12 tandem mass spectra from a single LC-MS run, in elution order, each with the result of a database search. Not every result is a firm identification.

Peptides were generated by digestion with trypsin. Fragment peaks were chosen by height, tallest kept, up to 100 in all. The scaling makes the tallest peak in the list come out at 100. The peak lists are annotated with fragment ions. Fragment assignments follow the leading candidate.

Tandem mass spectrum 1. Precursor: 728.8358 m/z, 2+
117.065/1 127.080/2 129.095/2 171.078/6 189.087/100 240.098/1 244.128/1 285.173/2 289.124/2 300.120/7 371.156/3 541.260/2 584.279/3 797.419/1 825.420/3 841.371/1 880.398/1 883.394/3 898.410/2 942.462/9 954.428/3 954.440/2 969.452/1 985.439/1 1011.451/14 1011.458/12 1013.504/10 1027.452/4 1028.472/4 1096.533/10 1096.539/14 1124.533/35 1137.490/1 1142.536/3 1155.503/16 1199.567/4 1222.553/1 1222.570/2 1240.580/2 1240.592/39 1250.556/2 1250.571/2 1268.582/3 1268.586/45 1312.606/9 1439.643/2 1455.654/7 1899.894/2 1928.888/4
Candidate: unidentified

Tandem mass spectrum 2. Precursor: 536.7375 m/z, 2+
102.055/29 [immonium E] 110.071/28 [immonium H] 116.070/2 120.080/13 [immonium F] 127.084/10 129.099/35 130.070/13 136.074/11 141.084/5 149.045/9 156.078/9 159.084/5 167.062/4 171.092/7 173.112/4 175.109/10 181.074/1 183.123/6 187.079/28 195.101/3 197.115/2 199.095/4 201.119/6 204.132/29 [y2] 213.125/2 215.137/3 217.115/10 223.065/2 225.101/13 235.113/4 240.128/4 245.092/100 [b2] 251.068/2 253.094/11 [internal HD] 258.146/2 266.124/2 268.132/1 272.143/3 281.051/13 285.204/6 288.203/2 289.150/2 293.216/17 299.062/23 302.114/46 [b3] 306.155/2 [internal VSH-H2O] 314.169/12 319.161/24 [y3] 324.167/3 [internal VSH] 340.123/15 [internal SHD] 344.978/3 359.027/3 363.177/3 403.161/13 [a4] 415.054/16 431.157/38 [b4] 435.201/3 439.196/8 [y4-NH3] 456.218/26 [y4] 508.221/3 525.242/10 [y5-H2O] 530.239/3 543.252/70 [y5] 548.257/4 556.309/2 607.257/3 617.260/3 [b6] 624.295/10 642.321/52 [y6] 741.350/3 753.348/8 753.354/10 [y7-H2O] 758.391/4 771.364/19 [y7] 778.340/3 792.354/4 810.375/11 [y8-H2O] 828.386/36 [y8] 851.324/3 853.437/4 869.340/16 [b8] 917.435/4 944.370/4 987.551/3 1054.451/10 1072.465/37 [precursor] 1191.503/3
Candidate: FD[-18.0106]GEVSHDGK [probable, 90%]
Theoretical neutral mass: 1071.4621 Da
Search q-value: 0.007

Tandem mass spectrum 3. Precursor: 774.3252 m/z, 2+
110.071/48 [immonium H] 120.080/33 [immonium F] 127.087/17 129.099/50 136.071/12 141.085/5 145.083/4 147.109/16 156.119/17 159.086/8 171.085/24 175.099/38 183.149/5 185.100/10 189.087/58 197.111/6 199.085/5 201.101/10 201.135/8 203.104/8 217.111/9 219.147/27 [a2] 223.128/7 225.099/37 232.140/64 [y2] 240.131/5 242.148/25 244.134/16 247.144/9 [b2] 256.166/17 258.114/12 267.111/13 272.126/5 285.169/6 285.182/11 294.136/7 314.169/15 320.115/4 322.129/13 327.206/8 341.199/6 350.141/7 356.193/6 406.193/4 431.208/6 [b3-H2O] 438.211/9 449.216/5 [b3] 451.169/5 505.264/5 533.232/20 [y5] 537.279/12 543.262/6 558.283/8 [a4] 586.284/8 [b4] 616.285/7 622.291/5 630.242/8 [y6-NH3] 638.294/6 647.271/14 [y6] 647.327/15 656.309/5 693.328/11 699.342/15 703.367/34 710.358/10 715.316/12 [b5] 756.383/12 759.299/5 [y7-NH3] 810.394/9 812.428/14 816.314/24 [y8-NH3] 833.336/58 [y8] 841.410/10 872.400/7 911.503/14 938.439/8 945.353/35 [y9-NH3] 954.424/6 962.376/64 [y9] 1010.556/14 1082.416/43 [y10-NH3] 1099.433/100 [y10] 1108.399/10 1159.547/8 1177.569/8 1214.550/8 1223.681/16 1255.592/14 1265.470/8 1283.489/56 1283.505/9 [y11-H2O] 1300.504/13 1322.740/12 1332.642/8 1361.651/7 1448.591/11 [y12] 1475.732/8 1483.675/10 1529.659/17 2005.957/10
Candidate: VFW[+15.9949]HEGENGEDGR [probable, 90%]
Theoretical neutral mass: 1546.6437 Da
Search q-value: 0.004

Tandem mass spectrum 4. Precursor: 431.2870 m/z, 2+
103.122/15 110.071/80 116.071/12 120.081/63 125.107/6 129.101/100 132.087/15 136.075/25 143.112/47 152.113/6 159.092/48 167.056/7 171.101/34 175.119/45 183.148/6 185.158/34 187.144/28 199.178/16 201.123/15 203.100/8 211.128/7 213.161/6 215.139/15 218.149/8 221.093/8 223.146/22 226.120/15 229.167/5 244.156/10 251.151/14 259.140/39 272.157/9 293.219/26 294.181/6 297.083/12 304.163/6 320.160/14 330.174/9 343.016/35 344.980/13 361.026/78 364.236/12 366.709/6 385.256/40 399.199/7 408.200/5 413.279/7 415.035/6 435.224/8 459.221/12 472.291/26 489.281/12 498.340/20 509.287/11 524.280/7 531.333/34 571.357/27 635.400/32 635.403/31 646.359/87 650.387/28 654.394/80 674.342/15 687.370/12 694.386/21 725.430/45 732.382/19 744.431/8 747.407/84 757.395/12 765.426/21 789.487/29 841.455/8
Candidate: no reliable match

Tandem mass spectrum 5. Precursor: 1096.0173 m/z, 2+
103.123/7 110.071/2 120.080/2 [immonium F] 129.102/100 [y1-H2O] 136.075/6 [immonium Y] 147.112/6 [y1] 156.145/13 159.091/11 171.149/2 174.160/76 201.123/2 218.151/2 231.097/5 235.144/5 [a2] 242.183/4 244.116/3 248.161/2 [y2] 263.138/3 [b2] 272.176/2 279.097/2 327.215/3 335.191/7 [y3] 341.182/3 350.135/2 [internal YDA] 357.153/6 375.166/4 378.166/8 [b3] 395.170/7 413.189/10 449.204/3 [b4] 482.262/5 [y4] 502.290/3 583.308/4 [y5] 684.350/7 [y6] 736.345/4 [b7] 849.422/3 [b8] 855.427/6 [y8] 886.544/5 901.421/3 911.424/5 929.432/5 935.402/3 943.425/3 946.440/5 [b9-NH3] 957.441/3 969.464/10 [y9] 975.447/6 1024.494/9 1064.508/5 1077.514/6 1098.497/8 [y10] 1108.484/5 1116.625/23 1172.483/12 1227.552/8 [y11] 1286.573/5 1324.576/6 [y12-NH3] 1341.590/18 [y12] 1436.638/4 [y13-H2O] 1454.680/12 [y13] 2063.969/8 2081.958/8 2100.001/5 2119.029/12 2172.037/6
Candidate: VYDASSLLNEENGNTTFSTK as its M+1 isotope [secure, 99%]
Theoretical neutral mass: 2189.0124 Da
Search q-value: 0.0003

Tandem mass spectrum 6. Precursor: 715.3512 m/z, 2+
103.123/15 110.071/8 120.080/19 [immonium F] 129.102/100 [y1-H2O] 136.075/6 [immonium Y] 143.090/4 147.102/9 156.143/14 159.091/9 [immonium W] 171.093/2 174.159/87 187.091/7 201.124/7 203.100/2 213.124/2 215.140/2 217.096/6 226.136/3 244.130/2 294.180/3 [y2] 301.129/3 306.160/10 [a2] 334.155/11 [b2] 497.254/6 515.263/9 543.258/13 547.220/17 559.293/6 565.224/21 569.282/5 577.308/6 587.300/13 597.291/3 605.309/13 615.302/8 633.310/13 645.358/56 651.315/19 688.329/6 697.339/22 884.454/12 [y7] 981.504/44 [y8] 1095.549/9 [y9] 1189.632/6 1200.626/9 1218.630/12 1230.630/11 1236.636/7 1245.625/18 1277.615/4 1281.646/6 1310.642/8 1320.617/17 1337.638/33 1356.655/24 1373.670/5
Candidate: FWNPPTQYTFK as its M+1 isotope [probable, 85%]
Theoretical neutral mass: 1427.6874 Da
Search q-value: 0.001

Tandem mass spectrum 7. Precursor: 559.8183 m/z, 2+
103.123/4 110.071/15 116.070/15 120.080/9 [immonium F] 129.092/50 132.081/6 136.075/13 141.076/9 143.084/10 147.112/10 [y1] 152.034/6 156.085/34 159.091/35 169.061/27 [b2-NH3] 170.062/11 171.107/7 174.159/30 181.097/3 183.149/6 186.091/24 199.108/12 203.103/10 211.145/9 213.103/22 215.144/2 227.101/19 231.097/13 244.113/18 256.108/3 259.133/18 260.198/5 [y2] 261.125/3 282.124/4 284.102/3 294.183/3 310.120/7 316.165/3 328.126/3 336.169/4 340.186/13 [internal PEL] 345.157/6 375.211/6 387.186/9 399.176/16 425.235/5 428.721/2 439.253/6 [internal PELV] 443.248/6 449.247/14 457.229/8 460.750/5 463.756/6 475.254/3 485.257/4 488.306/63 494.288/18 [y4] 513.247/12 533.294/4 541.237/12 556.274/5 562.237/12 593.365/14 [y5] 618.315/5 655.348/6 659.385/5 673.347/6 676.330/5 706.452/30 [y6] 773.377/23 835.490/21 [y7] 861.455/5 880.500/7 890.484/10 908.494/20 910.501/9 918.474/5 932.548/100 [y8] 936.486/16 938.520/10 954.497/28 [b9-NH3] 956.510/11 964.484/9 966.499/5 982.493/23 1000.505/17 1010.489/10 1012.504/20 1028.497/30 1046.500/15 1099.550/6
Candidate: GQPELVSFLK as its M+1 isotope [secure, 99%]
Theoretical neutral mass: 1116.6179 Da
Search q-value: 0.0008

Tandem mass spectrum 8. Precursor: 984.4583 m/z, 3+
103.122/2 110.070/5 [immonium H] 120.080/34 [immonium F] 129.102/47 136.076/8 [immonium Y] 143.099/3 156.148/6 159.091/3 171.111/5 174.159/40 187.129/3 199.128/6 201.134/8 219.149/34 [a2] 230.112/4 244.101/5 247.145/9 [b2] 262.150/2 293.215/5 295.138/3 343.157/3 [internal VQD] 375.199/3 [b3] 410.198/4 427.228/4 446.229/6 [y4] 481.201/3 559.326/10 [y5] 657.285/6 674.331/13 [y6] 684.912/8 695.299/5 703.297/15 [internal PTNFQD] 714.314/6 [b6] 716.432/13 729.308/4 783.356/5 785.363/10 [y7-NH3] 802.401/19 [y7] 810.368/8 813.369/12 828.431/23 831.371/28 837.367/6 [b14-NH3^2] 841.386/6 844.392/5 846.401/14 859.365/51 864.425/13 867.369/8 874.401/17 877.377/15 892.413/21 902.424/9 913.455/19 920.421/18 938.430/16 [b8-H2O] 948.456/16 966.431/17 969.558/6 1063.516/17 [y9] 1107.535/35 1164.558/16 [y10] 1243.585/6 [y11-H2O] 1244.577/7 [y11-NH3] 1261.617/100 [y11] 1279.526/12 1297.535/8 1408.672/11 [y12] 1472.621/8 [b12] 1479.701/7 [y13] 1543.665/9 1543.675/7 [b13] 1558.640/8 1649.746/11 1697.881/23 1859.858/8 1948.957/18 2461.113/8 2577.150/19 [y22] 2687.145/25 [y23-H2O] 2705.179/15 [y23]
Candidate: FVQDAH[+15.9949]ELYHSEAFPTNFQDLEAAR [outside chance, 35%]

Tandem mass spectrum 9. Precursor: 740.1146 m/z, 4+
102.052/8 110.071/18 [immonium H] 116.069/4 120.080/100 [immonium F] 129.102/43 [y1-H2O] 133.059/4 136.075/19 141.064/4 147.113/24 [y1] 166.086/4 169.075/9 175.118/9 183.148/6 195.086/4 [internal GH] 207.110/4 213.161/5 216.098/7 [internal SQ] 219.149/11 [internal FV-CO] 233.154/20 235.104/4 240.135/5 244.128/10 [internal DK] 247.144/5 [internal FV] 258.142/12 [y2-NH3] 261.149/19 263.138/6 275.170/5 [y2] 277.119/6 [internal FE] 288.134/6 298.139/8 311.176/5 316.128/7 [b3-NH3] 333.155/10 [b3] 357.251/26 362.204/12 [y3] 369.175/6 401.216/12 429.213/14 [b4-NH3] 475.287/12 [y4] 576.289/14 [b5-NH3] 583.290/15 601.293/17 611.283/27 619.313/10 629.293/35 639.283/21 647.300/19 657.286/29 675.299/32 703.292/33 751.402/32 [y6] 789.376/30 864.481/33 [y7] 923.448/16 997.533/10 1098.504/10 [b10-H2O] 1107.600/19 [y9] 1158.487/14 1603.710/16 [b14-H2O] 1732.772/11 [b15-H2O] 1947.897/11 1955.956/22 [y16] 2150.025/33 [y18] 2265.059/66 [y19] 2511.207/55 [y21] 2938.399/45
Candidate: QGFLFVDGHDFTQEEVDKLFELSQK as its M+1 isotope [secure, 99%]
Theoretical neutral mass: 2955.4291 Da
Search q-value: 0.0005

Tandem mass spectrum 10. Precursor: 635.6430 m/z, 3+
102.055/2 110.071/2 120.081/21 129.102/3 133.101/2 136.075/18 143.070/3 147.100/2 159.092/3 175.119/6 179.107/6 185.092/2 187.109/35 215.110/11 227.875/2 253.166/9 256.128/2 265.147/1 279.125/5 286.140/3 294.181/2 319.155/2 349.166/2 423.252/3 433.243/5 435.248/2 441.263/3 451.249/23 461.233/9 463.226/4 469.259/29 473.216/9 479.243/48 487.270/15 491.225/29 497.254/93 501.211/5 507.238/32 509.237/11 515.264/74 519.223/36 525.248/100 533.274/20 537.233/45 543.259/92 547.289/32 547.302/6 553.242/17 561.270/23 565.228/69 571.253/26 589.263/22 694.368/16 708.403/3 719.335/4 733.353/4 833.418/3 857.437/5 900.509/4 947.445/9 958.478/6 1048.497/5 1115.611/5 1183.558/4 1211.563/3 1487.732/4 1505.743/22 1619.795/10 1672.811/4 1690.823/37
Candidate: no peptide assigned

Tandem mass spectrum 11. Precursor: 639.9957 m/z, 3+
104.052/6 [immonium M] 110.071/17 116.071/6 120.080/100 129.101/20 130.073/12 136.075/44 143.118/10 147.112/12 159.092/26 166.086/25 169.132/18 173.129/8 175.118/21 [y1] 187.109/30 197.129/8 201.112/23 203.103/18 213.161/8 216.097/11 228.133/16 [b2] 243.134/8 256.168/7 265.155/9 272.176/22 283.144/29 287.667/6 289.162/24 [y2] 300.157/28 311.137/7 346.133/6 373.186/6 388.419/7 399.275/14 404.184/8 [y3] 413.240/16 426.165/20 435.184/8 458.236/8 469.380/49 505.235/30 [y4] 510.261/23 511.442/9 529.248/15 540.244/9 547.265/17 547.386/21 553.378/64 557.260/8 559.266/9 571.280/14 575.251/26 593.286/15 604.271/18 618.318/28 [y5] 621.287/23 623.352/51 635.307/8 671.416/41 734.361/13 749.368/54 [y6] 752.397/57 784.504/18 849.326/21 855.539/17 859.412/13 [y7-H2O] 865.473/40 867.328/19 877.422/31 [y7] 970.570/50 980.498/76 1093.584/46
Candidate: LNEDTLVGVVQMITDNR as its M+1 isotope [probable, 90%]
Theoretical neutral mass: 1915.9673 Da
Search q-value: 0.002

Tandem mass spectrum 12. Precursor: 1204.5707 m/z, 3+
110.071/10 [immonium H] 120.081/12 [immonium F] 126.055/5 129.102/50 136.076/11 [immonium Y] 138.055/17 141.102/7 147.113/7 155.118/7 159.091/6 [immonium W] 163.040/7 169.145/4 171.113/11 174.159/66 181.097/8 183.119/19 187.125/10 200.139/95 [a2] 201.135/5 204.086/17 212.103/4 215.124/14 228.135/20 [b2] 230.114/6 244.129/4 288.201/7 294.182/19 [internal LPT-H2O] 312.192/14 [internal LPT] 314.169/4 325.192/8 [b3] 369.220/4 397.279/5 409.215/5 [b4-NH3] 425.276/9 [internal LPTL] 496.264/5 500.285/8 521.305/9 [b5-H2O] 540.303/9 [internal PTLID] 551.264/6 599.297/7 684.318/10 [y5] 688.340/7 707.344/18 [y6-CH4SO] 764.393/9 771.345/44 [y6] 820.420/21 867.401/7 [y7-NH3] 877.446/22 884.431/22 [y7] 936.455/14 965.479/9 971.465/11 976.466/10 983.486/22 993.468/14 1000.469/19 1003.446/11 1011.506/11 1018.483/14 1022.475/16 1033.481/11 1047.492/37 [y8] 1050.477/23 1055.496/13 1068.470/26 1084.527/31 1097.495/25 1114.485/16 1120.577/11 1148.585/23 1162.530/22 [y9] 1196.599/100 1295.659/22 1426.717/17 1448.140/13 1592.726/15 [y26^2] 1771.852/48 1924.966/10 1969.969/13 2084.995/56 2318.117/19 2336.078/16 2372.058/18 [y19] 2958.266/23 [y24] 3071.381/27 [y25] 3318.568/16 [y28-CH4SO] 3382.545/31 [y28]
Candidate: NLPTLIDQLTEHPELSTDDEWDYISSM[+15.9949]FQR as its M+2 isotope [probable, 90%]
Theoretical neutral mass: 3608.6617 Da
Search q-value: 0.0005